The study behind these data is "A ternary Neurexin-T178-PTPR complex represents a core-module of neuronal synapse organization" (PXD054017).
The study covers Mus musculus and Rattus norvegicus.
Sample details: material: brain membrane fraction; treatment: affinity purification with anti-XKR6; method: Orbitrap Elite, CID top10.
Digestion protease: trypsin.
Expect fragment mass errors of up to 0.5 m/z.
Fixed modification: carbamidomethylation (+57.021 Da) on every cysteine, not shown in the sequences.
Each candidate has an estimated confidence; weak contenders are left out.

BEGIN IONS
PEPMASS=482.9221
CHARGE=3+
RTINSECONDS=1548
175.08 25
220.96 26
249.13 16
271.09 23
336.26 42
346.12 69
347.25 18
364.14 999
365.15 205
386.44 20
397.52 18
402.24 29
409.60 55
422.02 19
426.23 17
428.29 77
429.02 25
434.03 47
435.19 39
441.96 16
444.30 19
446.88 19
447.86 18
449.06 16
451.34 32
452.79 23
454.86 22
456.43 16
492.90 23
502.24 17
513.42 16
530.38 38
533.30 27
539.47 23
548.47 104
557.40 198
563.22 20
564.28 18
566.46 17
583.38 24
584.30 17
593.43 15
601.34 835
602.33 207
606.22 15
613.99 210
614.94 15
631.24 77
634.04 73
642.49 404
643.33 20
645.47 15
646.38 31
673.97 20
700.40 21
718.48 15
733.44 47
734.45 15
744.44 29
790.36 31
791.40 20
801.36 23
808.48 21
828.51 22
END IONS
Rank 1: YGIEEHGKVKMR
Estimated confidence: secure
Modified residues: none | Molecular formula: C63H103N19O18S | Precursor error: -0.3 ppm | Share of listed intensity explained: 24%
Fragment annotation: 642.49: y11(2+), 613.99: y10(2+), 557.40: y9(2+), 548.47: y9-H2O(2+), 428.29: y7(2+), 434.03: y3, 533.30: y4, 220.96: b2, 175.08: y1, 492.90: y8(2+)